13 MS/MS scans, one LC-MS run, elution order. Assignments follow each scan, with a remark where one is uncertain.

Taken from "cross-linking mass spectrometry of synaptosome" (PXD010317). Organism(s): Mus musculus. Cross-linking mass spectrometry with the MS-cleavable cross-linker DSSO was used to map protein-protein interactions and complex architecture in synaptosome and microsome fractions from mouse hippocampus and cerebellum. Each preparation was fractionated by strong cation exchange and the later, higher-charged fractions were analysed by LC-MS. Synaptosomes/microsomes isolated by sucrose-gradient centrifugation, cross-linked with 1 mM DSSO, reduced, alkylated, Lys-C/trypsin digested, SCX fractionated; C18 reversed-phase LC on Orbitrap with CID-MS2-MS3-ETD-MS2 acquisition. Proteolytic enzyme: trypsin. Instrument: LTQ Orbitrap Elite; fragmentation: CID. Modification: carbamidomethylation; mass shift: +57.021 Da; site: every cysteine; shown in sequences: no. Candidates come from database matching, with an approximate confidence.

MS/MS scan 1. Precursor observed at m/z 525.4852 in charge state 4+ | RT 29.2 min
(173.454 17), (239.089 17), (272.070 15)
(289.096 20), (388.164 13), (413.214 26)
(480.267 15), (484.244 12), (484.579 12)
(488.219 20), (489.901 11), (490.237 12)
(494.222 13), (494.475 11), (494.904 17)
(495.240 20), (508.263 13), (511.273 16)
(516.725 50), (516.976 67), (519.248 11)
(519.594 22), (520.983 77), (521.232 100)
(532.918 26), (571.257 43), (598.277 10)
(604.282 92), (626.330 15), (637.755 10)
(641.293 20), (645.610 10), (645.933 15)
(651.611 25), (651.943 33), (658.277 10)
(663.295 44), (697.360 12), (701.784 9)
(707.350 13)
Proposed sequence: CQVDENERQN(deam)GAANHVEK
Probability correct: 75%
Alternative assignments: CQVDEN(deam)ERQNGAANHVEK (confidence 10%); something unlisted (confidence 15%)
Same sequence; the site is what is uncertain.
Assigned peaks, taking the likeliest candidate: b2-NH3 = 272.070, b2 = 289.096, b3 = 388.164, y8 2+ = 413.214, y13 3+ = 489.901, y13 3+ iso1 = 490.237, precursor-H2O 4+ = 520.983, precursor-NH3 4+ = 521.232, y14 3+ = 532.918, y15 3+ = 571.257, y16 3+ = 604.282, y5 = 626.330, b10 2+ = 637.755, b17 3+ = 651.611, b17 3+ iso1 = 651.943, y6 = 697.360, b12 2+ = 701.784

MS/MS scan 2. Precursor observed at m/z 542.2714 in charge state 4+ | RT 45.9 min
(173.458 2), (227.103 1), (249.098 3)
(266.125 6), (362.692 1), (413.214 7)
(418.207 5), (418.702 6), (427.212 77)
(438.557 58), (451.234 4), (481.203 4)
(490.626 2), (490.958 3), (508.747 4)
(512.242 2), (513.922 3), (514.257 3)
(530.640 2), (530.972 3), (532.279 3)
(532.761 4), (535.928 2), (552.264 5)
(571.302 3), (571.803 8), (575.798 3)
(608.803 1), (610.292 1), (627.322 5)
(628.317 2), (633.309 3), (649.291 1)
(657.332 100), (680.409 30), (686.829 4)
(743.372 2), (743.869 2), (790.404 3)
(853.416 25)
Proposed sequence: QRLDNPEPISN(deam)GRPQSNSR
Probability correct: 90%
Alternative assignments: none close
Chemical formula: C87H144N32O33
Assigned peaks: PE internal = 227.103, b6 2+ = 362.692, b7-H2O 2+ = 418.207, b7-NH3 2+ = 418.702, b7 2+ = 427.212, y12 3+ = 438.557, y8 2+ = 451.234, y9 2+ = 508.747, y14 3+ = 513.922, y14 3+ iso1 = 514.257, b9 2+ = 532.279, y10 2+ = 552.264, b10 2+ = 575.798, y11 2+ = 608.803, b5-NH3 = 610.292, b5 = 627.322, b11 2+ = 633.309, y12 2+ = 657.332, b7 = 853.416

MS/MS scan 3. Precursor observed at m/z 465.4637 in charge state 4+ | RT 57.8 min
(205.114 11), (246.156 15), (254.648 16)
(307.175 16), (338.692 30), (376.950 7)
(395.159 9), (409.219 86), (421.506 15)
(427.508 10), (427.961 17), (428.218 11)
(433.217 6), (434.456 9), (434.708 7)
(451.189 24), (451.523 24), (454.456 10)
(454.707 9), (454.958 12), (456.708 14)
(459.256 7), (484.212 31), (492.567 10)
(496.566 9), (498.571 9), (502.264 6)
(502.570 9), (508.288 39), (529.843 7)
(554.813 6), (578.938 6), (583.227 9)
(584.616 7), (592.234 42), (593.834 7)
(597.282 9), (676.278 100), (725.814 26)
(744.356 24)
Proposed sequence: HN(deam)NCM(ox)ASHLTPAVYAR
Probability correct: 45%
Alternative assignments: HNN(deam)CM(ox)ASHLTPAVYAR (confidence 25%); something unlisted (confidence 30%)
Same sequence; the site is what is uncertain.
Assigned peaks, taking the likeliest candidate: y3 2+ = 205.114, y2 = 246.156, y4 2+ = 254.648, y6 2+ = 338.692, b10 3+ = 395.159, y3 = 409.219, b11 3+ = 427.508, b12 3+ = 451.189, b12 3+ iso1 = 451.523, b13 3+ = 484.212, PAVYA internal = 502.264, y4 = 508.288, b10-H2O 2+ = 583.227, b10 2+ = 592.234, b12 2+ = 676.278, b13 2+ = 725.814

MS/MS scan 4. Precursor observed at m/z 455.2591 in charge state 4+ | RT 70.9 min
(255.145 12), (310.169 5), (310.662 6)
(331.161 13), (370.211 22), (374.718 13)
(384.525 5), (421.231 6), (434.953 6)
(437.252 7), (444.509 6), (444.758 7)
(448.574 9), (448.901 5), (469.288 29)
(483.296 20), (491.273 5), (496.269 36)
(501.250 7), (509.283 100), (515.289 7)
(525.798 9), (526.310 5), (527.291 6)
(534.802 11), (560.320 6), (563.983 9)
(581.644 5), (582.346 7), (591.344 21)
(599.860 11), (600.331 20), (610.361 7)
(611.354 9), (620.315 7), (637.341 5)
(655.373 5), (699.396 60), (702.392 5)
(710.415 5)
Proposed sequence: (carb)-RGLVMVKPGSIQPHQK
Probability correct: 60%
Alternative assignments: something unlisted (confidence 40%)
Assigned peaks: y4 2+ = 255.145, y5-NH3 2+ = 310.662, KPGS internal = 370.211, b12 3+ = 437.252, b4 = 469.288, y4-H2O = 491.273, y9 2+ = 496.269, y4 = 509.283, b14 3+ = 515.289, b10-H2O 2+ = 525.798, b10 2+ = 534.802, y10 2+ = 560.320, b11 2+ = 591.344, b5 = 600.331, y5-NH3 = 620.315, y5 = 637.341, b12 2+ = 655.373, b6 = 699.396

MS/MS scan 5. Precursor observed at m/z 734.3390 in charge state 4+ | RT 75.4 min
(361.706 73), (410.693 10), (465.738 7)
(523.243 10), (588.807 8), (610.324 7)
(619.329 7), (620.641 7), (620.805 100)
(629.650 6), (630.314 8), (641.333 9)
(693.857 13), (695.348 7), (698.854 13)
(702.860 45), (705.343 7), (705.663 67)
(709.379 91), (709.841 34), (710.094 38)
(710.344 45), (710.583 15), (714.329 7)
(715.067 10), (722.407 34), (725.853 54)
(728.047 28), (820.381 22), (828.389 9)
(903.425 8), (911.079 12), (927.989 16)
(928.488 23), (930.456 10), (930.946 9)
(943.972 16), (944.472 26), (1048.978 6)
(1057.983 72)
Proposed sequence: RAPT(ph)RGTPPWSDGLTTDDSERPQEGK
Probability correct: 30%
Alternative assignments: RAPTRGT(ph)PPWSDGLTTDDSERPQEGK (confidence 20%); something unlisted (confidence 50%)
Same sequence; the site is what is uncertain.
Assigned peaks, taking the likeliest candidate: b7-H3PO4 2+ = 361.706, b7 2+ = 410.693, y8 2+ = 465.738, y9 2+ = 523.243, y19 3+ = 705.663, precursor-H3PO4 4+ = 709.841, precursor-H3PO4 4+ iso1 = 710.094, precursor-H3PO4 4+ iso2 = 710.344, b7-H3PO4 = 722.407, b7 = 820.381, b15-H2O 2+ = 828.389, b24 3+ = 911.079, y8 = 930.456, y19-H2O 2+ = 1048.978, y19 2+ = 1057.983

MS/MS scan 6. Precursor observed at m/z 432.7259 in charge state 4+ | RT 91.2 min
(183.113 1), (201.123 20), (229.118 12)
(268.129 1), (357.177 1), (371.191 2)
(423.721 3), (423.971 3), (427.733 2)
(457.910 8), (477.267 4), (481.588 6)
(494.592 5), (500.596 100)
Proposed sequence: DLGATW(diox)VVLGHSERR
Probability correct: 40%
Alternative assignments: something unlisted (confidence 60%)
Assigned peaks: a2 = 201.123, b2 = 229.118, b3-H2O = 268.129, b4 = 357.177, y6 2+ = 371.191, y7 2+ = 427.733, y11 3+ = 457.910, y8 2+ = 477.267, y12 3+ = 481.588, y13 3+ = 500.596

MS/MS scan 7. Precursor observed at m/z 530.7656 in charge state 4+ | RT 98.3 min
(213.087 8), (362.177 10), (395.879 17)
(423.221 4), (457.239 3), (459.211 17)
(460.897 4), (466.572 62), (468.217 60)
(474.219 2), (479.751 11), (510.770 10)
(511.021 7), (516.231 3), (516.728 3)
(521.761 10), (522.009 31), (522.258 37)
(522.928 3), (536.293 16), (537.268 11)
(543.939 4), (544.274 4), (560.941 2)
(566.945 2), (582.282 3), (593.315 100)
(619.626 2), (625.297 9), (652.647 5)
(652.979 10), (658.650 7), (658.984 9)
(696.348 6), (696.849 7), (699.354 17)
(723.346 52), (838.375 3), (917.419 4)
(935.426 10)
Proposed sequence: TKEN(deam)RQSIINPDWNFEK
Probability correct: 90%
Alternative assignments: none close
Chemical formula: C93H142N26O31
Assigned peaks: PD internal = 213.087, y5 2+ = 362.177, b10 3+ = 395.879, y3 = 423.221, y7-H2O 2+ = 459.211, b12 3+ = 466.572, y7 2+ = 468.217, b4 = 474.219, b8 2+ = 479.751, y8-H2O 2+ = 516.231, y8-NH3 2+ = 516.728, b9 2+ = 536.293, y4 = 537.268, b10 2+ = 593.315, b16 3+ = 658.650, b16 3+ iso1 = 658.984, b12 2+ = 699.354, y5 = 723.346, y6 = 838.375, y7-H2O = 917.419, y7 = 935.426

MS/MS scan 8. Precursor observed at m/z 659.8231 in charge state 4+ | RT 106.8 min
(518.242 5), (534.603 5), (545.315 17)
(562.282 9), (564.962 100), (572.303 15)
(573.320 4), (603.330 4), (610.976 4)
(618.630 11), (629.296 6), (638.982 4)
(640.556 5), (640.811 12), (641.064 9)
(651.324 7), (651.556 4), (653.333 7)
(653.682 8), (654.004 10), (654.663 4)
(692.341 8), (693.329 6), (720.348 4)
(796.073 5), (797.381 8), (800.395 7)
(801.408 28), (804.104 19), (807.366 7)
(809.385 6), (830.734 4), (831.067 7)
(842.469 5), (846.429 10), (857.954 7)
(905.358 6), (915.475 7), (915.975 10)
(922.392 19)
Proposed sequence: LMRHDPLLIPGN(deam)DQIDNMDSNVK
Probability correct: 70%
Alternative assignments: LMRHDPLLIPGNDQ(deam)IDNMDSNVK (confidence 10%); something unlisted (confidence 20%)
Same sequence; the site is what is uncertain.
Assigned peaks, taking the likeliest candidate: y9 2+ = 518.242, b14 3+ = 534.603, b9 2+ = 545.315, y5 = 562.282, b15 3+ = 572.303, b18 3+ = 692.341, y6 = 693.329, b14 2+ = 801.408, y7 = 807.366, b22 3+ = 830.734, b22 3+ iso1 = 831.067, b7-NH3 = 846.429, b15 2+ = 857.954, y8-NH3 = 905.358, b16 2+ = 915.475, b16 2+ iso1 = 915.975, y8 = 922.392

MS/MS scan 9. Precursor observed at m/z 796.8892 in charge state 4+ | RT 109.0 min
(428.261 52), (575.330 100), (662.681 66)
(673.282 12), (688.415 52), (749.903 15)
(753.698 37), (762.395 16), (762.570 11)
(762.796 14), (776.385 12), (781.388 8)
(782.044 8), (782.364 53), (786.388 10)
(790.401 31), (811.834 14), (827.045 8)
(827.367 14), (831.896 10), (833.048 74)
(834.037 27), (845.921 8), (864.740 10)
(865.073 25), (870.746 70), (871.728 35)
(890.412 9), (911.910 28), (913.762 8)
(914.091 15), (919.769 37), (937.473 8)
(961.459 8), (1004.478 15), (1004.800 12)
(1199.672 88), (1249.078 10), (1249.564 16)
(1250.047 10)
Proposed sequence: MVRQPSRESTDGSIN(deam)SYSSEGNLIFPGVR
Probability correct: 25%
Alternative assignments: MVRQPSR(cit)ESTDGSINSYSSEGNLIFPGVR (confidence 15%); MVRQPSRESTDGSINSYSSEGN(deam)LIFPGVR (confidence 10%); something unlisted (confidence 50%)
Same sequence; the site is what is uncertain.
Assigned peaks, taking the likeliest candidate: y4 = 428.261, y5 = 575.330, y6 = 688.415, b23 3+ = 833.048, b24 3+ = 870.746, b25 3+ = 919.769, b23 2+ = 1249.078

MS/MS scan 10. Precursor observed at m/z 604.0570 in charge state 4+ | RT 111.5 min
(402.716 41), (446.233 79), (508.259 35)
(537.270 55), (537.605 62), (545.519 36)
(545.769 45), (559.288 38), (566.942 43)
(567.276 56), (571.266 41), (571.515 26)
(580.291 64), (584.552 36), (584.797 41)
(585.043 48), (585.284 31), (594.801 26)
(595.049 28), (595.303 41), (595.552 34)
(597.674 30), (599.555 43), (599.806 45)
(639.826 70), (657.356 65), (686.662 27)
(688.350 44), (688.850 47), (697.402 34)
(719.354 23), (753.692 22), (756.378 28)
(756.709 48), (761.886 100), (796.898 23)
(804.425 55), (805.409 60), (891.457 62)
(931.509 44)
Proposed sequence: IRGAALDVHESEPFSFS(fo)QGPLK
Probability correct: 35%
Alternative assignments: something unlisted (confidence 65%)
Assigned peaks: y7 2+ = 402.716, y8 2+ = 446.233, b14 3+ = 508.259, b15 3+ = 537.270, b15 3+ iso1 = 537.605, y10-H2O 2+ = 559.288, precursor-H2O 4+ = 599.555, precursor-NH3 4+ = 599.806, b12 2+ = 639.826, y6 = 657.356, b13 2+ = 688.350, b13 2+ iso1 = 688.850, b7 = 697.402, b21 3+ = 756.378, b21 3+ iso1 = 756.709, b14 2+ = 761.886, y7 = 804.425, b15 2+ = 805.409, y8 = 891.457

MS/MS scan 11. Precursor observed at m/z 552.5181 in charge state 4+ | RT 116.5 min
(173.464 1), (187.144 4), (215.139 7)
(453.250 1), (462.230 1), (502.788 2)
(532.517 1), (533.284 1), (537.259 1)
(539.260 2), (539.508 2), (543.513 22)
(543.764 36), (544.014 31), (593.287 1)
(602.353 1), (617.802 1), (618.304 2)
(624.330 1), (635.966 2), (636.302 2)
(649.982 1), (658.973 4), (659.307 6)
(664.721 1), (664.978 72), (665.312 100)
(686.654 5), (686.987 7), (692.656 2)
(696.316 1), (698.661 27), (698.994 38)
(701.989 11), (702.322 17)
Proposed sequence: ITSEELHYFVQNHFTS(fo)AR
Probability correct: 25%
Alternative assignments: ITSEELHYFVQNHFT(fo)SAR (confidence 15%); something unlisted (confidence 60%)
Same sequence; the site is what is uncertain.
Assigned peaks, taking the likeliest candidate: a2 = 187.144, b2 = 215.139, y4 = 462.230, y10 2+ = 617.802, y10 2+ iso1 = 618.304, y15 3+ = 635.966, y15 3+ iso1 = 636.302, y16 3+ = 664.978, y16 3+ iso1 = 665.312, y17 3+ = 698.661, y17 3+ iso1 = 698.994

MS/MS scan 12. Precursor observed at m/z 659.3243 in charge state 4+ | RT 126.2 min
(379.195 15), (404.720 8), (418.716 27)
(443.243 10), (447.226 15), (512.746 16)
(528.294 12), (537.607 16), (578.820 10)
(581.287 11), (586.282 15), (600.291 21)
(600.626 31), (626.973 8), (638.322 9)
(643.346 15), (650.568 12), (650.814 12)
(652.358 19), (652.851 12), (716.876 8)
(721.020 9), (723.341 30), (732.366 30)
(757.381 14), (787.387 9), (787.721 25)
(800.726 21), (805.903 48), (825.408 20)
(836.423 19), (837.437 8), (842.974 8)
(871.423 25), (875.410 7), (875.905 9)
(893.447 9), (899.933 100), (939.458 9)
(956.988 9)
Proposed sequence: QHITDQIGMFCFTGLKPEQVER
Probability correct: 90%
Alternative assignments: none close
Chemical formula: C115H180N32O35S2
Assigned peaks: y6 2+ = 379.195, b7 2+ = 418.716, y7 2+ = 443.243, b8 2+ = 447.226, b9 2+ = 512.746, y9 2+ = 528.294, y13 3+ = 537.607, y10 2+ = 578.820, y14 3+ = 581.287, b10 2+ = 586.282, y15 3+ = 600.291, y15 3+ iso1 = 600.626, y11-H2O 2+ = 643.346, y11 2+ = 652.358, b6 = 723.341, y12 2+ = 732.366, y6 = 757.381, y13 2+ = 805.903, b7 = 836.423, y14 2+ = 871.423, b15 2+ = 875.410, b15 2+ iso1 = 875.905, b8 = 893.447, y15 2+ = 899.933, b16 2+ = 939.458

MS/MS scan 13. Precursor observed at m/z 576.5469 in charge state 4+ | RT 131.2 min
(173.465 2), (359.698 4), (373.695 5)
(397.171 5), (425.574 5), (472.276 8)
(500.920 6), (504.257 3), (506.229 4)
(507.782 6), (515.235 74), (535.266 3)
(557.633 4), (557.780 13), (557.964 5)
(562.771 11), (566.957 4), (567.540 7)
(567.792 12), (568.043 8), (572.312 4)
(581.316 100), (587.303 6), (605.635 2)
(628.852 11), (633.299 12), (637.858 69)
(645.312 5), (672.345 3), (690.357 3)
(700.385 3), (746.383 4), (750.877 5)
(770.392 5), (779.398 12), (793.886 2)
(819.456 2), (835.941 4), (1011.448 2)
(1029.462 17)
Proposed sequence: ARFEELN(-nh3)ADLFRGTLDPVEK
Probability correct: 40%
Alternative assignments: something unlisted (confidence 60%)
Assigned peaks: b6 2+ = 373.695, LN(-nh3)AD internal = 397.171, y11 3+ = 425.574, y4 = 472.276, b4 = 504.257, b9-H2O 2+ = 506.229, y9 2+ = 507.782, b9 2+ = 515.235, b14 3+ = 535.266, y15 3+ = 557.633, y15 3+ iso1 = 557.964, b10-H2O 2+ = 562.771, y10-H2O 2+ = 572.312, y10 2+ = 581.316, y5 = 587.303, y11-H2O 2+ = 628.852, b5 = 633.299, y11 2+ = 637.858, b11 2+ = 645.312, y6 = 700.385, b6 = 746.383, y14-H2O 2+ = 770.392, y14 2+ = 779.398, b14-NH3 2+ = 793.886, y15 2+ = 835.941, b9-H2O = 1011.448, b9 = 1029.462